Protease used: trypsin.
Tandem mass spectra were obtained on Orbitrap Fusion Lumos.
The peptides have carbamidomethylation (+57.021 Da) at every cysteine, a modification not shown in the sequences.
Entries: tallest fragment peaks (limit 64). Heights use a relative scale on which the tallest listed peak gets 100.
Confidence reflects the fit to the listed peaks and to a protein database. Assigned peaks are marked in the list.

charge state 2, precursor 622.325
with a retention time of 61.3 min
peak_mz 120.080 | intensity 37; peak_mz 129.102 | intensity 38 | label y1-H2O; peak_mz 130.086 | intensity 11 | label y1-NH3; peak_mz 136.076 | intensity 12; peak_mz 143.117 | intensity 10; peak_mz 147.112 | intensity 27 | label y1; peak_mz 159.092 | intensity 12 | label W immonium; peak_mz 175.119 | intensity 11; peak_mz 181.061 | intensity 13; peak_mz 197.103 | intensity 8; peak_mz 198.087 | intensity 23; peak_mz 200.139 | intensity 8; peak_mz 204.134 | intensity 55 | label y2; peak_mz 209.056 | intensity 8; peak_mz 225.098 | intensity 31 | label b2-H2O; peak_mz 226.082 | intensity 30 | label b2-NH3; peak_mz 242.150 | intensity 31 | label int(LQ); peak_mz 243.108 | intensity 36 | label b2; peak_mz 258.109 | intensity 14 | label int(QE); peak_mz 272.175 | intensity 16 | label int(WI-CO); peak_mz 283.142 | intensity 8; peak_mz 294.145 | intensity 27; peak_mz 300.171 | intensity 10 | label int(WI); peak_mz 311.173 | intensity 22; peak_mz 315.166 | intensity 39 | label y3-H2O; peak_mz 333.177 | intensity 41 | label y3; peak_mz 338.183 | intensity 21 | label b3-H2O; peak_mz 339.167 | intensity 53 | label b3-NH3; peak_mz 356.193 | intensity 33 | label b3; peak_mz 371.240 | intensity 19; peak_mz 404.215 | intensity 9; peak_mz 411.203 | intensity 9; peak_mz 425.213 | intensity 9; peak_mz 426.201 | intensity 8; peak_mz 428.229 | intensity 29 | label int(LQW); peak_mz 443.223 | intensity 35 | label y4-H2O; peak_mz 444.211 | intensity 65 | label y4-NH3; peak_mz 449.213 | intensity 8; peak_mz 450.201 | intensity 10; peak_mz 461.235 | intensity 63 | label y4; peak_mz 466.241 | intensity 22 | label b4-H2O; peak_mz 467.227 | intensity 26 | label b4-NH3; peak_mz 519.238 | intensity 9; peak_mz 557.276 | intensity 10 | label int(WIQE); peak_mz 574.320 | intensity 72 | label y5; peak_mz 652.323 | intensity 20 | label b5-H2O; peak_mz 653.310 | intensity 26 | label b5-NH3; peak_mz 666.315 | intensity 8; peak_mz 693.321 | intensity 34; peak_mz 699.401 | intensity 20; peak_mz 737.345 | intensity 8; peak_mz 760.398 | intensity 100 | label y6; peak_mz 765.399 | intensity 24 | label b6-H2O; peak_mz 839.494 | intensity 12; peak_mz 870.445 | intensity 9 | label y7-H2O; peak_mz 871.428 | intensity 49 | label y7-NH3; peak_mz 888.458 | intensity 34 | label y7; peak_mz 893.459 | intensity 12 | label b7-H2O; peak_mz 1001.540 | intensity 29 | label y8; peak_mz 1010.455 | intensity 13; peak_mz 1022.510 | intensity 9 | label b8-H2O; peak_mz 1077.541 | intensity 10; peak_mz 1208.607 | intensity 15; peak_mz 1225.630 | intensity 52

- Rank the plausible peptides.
  QNLQWIQEGK - 99%

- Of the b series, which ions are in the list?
  b2 and b3.

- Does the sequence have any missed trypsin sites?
  There are none.

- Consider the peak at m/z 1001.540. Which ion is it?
  That peak, m/z 1001.540, is y8: the last 8 residues (LQWIQEGK), charge 1+.